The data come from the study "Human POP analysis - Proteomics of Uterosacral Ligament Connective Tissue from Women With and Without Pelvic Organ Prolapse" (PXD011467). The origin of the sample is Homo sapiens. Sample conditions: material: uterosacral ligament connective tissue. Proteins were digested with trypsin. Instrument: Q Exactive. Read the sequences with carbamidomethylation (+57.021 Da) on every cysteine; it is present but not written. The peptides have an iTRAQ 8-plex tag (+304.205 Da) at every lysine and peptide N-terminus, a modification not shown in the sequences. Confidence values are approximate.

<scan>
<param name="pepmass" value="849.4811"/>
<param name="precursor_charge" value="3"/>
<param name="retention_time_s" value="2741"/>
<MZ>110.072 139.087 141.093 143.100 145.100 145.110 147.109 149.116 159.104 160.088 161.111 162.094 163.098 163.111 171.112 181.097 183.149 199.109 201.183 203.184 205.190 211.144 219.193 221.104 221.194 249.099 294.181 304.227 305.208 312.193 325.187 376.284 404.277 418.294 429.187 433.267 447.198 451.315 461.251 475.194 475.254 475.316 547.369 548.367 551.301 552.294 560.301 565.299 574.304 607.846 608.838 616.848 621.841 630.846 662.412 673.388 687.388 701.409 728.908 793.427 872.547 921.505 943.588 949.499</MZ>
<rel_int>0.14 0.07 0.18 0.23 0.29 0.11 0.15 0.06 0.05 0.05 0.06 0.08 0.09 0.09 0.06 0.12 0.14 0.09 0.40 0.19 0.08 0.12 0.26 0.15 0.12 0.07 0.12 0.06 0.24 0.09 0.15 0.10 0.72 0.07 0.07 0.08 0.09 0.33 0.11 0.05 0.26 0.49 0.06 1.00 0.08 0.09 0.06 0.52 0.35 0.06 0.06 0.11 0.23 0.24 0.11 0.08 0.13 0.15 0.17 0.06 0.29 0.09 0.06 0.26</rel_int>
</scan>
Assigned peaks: {"y_1": 451.315, "y_2": 548.367, "y_3": 662.412, "y_5": 872.547, "y_6": 943.588, "b_1": 404.277, "b_2": 475.316, "b_4": 701.409, "b_6": 949.499, "b_6++": 475.254, "b_8++": 574.304, "b_9++": 630.846, "b_10++": 687.388, "b_8-H2O++": 565.299, "b_9-H2O++": 621.841, "b_11-H2O++": 728.908, "b_12-H2O++": 793.427, "a_1": 376.284, "a_6": 921.505, "int(PL-CO)": 183.149, "int(PL)": 211.144, "int(E(-18.01)H-CO)": 221.104, "int(E(-18.01)H)": 249.099, "int(PLN)": 325.187, "int(E(-18.01)HPT)": 447.198, "int(PEE(-18.01)H)": 475.194, "H immonium": 110.072, "whole tag": 305.208}
Call: VAPEE(-18.01)HPTLLTEAPLNPK
Match probability: 85%
Competing matches: something else (prob. 15%)
PTMs: dehydration on E5 | Elemental formula: C102[13C]14H188N28[15N]2O33 | Calculated monoisotopic mass: 2545.4365 Da | Error: -5.9 ppm | Share of listed intensity explained: 62% | Bond coverage: 12 of 17 | Neutral mass: 2545.421 Da